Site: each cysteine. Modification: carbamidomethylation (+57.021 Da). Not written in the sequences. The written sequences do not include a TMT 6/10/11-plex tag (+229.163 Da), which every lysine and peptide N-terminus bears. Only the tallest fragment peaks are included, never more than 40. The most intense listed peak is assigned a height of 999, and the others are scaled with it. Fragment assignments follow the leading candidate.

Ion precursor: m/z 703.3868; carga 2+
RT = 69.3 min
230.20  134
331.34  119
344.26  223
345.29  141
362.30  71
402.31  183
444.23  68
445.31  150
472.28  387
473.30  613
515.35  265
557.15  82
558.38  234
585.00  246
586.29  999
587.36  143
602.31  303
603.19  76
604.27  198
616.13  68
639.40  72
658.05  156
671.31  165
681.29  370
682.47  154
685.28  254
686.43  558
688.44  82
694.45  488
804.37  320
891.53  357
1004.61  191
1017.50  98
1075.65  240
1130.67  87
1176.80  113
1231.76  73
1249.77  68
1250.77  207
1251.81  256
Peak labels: 804.37 [y7], 891.53 [y8], 1004.61 [y9], 1075.65 [y10], 331.34 [b1], 402.31 [b2], 515.35 [b3], 602.31 [b4], 1017.50 [b8], 1130.67 [b9], 1231.76 [b10], 473.30 [y4-NH3], 694.45 [parent-H2O²⁺], 603.19 [b4 13C]
Best match: TALSPCGTITR (confidence 0.99)
Mods: only the fixed ones
Chemical formula: C56[13C]4H105N16[15N]O19S
From protein: Ribosome production factor 1 (PAPYR_6219, A0ABQ8UI52)
Location: 540-550
Precursor neutral mass: 1404.759 Da
Order not fixed by the main ion series: P5-T8

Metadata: The material is from Paratrimastix pyriformis. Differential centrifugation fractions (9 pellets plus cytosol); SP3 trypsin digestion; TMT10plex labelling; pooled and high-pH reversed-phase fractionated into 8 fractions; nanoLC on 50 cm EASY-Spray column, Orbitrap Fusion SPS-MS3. Conditions of this sample: material: cells; tmt channels: differential centrifugation subcellular fractions (LOPIT). The digestion used trypsin. The fragmentation method was CID, and the measurements were made on Orbitrap Fusion. The fragment scans are low resolution (about ±0.5 m/z).